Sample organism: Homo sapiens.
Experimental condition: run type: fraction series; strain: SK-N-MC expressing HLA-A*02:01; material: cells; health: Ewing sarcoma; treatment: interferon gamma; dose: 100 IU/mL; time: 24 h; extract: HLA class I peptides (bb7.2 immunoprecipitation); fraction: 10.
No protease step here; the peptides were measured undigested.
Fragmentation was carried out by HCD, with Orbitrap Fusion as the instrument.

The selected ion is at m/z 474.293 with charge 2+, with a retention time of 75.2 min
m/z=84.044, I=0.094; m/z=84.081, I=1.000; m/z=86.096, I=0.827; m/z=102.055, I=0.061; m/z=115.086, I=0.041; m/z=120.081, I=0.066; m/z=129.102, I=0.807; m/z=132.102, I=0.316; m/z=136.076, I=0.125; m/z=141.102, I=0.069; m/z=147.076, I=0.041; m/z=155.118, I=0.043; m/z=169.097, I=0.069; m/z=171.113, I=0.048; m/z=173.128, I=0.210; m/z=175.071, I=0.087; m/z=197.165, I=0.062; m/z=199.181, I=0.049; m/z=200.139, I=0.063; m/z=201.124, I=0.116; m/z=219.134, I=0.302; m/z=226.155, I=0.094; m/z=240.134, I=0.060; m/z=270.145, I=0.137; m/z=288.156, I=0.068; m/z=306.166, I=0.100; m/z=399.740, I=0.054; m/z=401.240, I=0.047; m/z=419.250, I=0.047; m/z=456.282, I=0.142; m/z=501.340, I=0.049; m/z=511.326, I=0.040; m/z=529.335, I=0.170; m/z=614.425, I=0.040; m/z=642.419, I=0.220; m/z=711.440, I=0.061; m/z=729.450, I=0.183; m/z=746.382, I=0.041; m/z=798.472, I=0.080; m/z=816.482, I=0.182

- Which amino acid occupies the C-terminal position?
  Leucine or isoleucine, written L/I.

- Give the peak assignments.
  y_1 +L (132.102), y_2 +S (219.134), y_3 +S (306.166), y_4 +L (419.250), b_5 (529.335), b_6 +L (642.419), b_7 +S (729.450), b_8 +S (816.482), y_2-H2O (201.124), y_3-H2O (288.156), y_4-H2O (401.240), b_5-H2O (511.326), b_7-H2O (711.440), b_8-H2O (798.472), b_8-H2O²⁺ (399.740), a_5 (501.340), a_6 (614.425), int(SS-CO) (147.076), int(SS) (175.071), immonium K-NH3 (84.081), immonium L/I (86.096)

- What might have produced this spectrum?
  KISSILSSL (confidence 0.95)

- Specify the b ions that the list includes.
  b5, b6, b7 and b8.

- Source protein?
  Regulation of nuclear pre-mRNA domain-containing protein 2 (RPRD2, Q5VT52), residues 455 to 463.